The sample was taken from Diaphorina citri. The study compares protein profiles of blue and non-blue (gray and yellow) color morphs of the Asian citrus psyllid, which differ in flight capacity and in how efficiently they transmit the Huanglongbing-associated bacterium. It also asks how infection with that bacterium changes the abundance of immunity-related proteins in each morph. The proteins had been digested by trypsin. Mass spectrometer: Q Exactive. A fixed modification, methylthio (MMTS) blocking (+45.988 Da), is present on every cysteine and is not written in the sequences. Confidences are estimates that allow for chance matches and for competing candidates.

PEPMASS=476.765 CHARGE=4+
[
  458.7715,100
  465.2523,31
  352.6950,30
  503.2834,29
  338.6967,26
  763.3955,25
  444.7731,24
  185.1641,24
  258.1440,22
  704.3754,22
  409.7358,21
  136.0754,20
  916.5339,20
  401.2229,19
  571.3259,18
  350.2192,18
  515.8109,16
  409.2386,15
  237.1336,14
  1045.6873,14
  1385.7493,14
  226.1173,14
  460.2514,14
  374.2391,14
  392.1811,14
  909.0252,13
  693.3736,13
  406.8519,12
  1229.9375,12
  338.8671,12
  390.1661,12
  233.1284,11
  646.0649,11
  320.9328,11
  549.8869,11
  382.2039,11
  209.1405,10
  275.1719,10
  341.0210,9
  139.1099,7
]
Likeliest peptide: IVHVDRPVPQPYEVQK, 0.90
Modified residues: none
Calculated monoisotopic mass: 1903.0316 Da
Share of listed intensity explained: 52%
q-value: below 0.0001
Protein match: Titin-like (LOC103505019, A0A1S4E664)
Location: 439-454
Measured neutral mass: 1903.031 Da
Residues whose order the peaks leave open: I1-H3, V4-P7, P9-Q10, P11-Y12, Q15-K16
Ions assigned: [(136.0754, "imm(Y)"), (185.1641, "a(2)"), (209.1405, "VH-28 internal"), (226.1173, "PQ internal"), (237.1336, "VH internal"), (258.1440, "y(2)-17"), (275.1719, "y(2)"), (350.2192, "b(3)"), (374.2391, "y(3)"), (382.2039, "y(6)^2"), (390.1661, "PYE internal"), (392.1811, "YEV internal"), (409.2386, "b(7)^2"), (458.7715, "b(8)^2"), (503.2834, "y(4)"), (571.3259, "b(10)^2"), (763.3955, "y(6)"), (916.5339, "b(8)")]